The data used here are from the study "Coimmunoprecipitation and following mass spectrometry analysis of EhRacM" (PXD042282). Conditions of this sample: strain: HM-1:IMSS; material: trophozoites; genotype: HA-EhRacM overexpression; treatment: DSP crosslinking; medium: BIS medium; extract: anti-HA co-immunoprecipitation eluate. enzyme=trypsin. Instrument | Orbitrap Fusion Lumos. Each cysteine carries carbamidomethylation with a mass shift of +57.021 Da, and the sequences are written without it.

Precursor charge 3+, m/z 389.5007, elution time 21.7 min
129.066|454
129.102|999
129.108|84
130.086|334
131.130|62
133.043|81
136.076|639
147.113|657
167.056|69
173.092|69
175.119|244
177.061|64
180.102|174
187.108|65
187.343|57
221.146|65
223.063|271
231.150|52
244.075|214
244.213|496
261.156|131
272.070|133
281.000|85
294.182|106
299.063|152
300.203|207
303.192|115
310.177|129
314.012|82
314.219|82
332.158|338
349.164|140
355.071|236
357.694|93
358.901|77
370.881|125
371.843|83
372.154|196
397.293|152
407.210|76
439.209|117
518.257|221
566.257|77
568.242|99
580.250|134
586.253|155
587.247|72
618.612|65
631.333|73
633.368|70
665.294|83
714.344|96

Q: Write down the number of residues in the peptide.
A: 8 amino acid residues.

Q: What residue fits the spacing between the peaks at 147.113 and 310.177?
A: The gap comes to 163.064. The residue that fits is tyrosine (Y), residue mass 163.063.

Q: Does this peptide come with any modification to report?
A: Yes, the following: oxidation on M6.

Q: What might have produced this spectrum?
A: ECYKEM(+15.99)YK - 99%

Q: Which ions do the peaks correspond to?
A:
129.102: y1-18
130.086: y1-17
133.043: immonium C(cam)
136.076: immonium Y
147.113: y1
272.070: b2-18
310.177: y2
349.164: y5-17^2
407.210: y6-64^2
439.209: y6^2
568.242: y4-18
586.253: y4
714.344: y5

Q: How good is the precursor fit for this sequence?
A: The deviation from the calculated m/z of 389.5001 is +1.6 ppm.

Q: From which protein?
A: Aminoacyl-histidine dipeptidase, putative (EHI_042170, C4M4H1), residues 445 to 452.